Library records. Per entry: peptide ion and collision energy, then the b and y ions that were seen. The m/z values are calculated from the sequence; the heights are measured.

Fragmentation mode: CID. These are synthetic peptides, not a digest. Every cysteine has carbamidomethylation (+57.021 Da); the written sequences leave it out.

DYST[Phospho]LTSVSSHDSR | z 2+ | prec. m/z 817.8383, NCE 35
(262.151, 20) [y2]
(279.098, 4) [b2]
(366.130, 2) [b3]
(377.178, 5) [y3]
(437.704, 3) [y8²⁺]
(488.228, 3) [y9²⁺]
(514.237, 8) [y4]
(544.770, 12) [y10²⁺]
(547.144, 2) [b4]
(601.269, 16) [y5]
(629.753, 18) [b11²⁺]
(635.277, 4) [y11²⁺]
(660.228, 5) [b5]
(678.793, 4) [y12²⁺]
(687.266, 4) [b12²⁺]
(688.301, 64) [y6]
(730.782, 3) [b13²⁺]
(760.325, 100) [y13²⁺]
(761.275, 11) [b6]
(787.369, 24) [y7]
(874.401, 40) [y8]
(947.376, 1) [b8]
(975.449, 43) [y9]
(1088.533, 12) [y10]
(1121.440, 1) [b10]
(1258.499, 9) [b11]
(1356.579, 2) [y12]
(1373.526, 13) [b12]
(1460.558, 1) [b13]

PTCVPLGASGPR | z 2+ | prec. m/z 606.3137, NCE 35
(199.108, 2) [b2]
(272.172, 1) [y2]
(329.193, 1) [y3]
(359.138, 11) [b3]
(377.714, 2) [y8²⁺]
(416.225, 4) [y4]
(458.207, 27) [b4]
(487.262, 1) [y5]
(507.263, 2) [y10²⁺]
(544.284, 5) [y6]
(555.260, 1) [b5]
(557.787, 3) [y11²⁺]
(657.368, 2) [y7]
(668.344, 3) [b6]
(754.421, 100) [y8]
(796.402, 2) [b8]
(853.489, 12) [y9]
(883.434, 1) [b9]
(1013.520, 14) [y10]
(1114.567, 2) [y11]

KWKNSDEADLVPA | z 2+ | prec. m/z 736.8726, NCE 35
(286.176, 1) [y3]
(315.182, 2) [b2]
(443.277, 1) [b3]
(537.746, 2) [b9²⁺]
(557.319, 1) [b4]
(579.786, 1) [y11²⁺]
(585.324, 2) [y6]
(594.288, 8) [b10²⁺]
(644.352, 95) [b5]
(692.349, 10) [b12²⁺]
(759.378, 3) [b6]
(888.421, 2) [b7]
(959.458, 2) [b8]
(1074.485, 5) [b9]
(1158.564, 3) [y11]
(1187.569, 5) [b10]
(1286.638, 100) [b11]
(1344.643, 1) [y12]

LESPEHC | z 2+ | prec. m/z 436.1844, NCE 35
(179.048, 2) [y1]
(243.134, 40) [b2]
(271.605, 2) [y4²⁺]
(315.121, 2) [y5²⁺]
(330.166, 11) [b3]
(347.164, 1) [b6²⁺]
(379.642, 9) [y6²⁺]
(427.219, 100) [b4]
(445.150, 3) [y3]
(542.203, 11) [y4]
(556.261, 1) [b5]
(629.235, 67) [y5]
(693.320, 3) [b6]
(758.277, 2) [y6]

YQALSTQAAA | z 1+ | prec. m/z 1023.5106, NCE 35
(363.166, 4) [b3]
(461.235, 2) [y5]
(476.250, 4) [b4]
(548.267, 8) [y6]
(563.282, 4) [b5]
(661.352, 11) [y7]
(664.330, 7) [b6]
(732.389, 20) [y8]
(792.389, 23) [b7]
(863.426, 62) [b8]
(934.463, 100) [b9]

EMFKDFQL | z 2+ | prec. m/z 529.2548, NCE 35
(260.160, 16) [y2]
(261.090, 5) [b2]
(399.213, 12) [y6²⁺]
(407.229, 12) [y3]
(408.159, 2) [b3]
(463.707, 100) [b7²⁺]
(464.733, 38) [y7²⁺]
(522.256, 6) [y4]
(650.351, 14) [y5]
(651.281, 5) [b5]
(797.419, 29) [y6]
(798.349, 18) [b6]
(926.408, 15) [b7]

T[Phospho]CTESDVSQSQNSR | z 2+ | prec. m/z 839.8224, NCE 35
(262.151, 5) [y2]
(342.052, 5) [b2]
(376.194, 12) [y3]
(443.100, 4) [b3]
(504.252, 14) [y4]
(554.255, 7) [y10²⁺]
(572.142, 6) [b4]
(591.284, 84) [y5]
(659.174, 3) [b5]
(669.300, 2) [y12²⁺]
(719.343, 21) [y6]
(774.201, 23) [b6]
(806.375, 100) [y7]
(873.270, 14) [b7]
(905.444, 18) [y8]
(960.302, 4) [b8]
(1020.470, 14) [y9]
(1088.360, 10) [b9]
(1107.503, 33) [y10]
(1175.392, 2) [b10]
(1236.545, 14) [y11]
(1303.451, 4) [b11]
(1337.593, 6) [y12]
(1417.494, 2) [b12]
(1504.526, 2) [b13]

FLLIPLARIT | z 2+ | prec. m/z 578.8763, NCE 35
(233.150, 5) [y2]
(261.160, 9) [b2]
(335.716, 3) [y6²⁺]
(374.244, 29) [b3]
(389.251, 2) [y3]
(460.288, 7) [y4]
(462.805, 3) [b8²⁺]
(487.328, 42) [b4]
(505.342, 3) [y9²⁺]
(519.347, 7) [b9²⁺]
(670.425, 100) [y6]
(768.502, 2) [b7]
(783.509, 9) [y7]
(896.593, 11) [y8]
(924.603, 3) [b8]
(1037.687, 1) [b9]

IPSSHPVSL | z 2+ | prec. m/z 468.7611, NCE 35
(211.144, 9) [b2]
(219.134, 22) [y2]
(359.698, 17) [b7²⁺]
(363.693, 1) [y7²⁺]
(385.208, 5) [b4]
(403.214, 65) [b8²⁺]
(412.219, 100) [y8²⁺]
(415.255, 20) [y4]
(522.267, 17) [b5]
(639.346, 2) [y6]
(718.388, 32) [b7]
(726.378, 22) [y7]
(805.420, 6) [b8]
(823.431, 24) [y8]